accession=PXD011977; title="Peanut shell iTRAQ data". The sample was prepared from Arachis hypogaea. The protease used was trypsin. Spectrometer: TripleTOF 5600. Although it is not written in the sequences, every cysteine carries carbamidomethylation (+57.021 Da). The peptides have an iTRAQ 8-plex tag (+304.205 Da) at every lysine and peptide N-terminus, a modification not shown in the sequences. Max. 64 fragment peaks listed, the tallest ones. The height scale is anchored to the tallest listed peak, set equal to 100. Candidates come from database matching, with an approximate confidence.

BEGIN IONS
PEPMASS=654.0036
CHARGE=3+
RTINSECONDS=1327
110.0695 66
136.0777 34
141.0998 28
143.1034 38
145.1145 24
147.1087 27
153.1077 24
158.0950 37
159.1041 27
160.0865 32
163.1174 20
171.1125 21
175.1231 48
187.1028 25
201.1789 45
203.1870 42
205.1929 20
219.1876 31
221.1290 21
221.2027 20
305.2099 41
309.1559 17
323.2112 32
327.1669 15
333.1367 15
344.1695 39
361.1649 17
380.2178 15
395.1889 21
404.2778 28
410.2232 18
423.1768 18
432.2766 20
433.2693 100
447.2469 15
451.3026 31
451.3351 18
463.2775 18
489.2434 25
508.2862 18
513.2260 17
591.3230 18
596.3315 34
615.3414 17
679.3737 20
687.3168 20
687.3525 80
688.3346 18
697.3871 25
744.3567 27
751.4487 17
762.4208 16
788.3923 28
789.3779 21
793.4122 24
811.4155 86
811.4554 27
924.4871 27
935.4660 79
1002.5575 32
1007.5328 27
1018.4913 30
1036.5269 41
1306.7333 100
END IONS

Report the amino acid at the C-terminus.
That is arginine (R).

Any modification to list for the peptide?
No modifications to list.

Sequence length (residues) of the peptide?
The peptide is 14 residues long.

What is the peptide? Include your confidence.
QYTNITFTPTQADR
Posterior probability: 99%
Next best: none

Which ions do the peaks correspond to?
y4 = 489.2434; y6 = 687.3525; y6²⁺ = 344.1695; y7 = 788.3923; y8 = 935.4660; b1 = 433.2693; b2 = 596.3315; b3 = 697.3871; b4 = 811.4155; y1-NH3 = 158.0950; y9-H2O = 1018.4913; b3-H2O = 679.3737; b4-H2O = 793.4122; b6-H2O = 1007.5328; internal-PTQ-H2O = 309.1559; internal-PTQ = 327.1669; imm. Y = 136.0777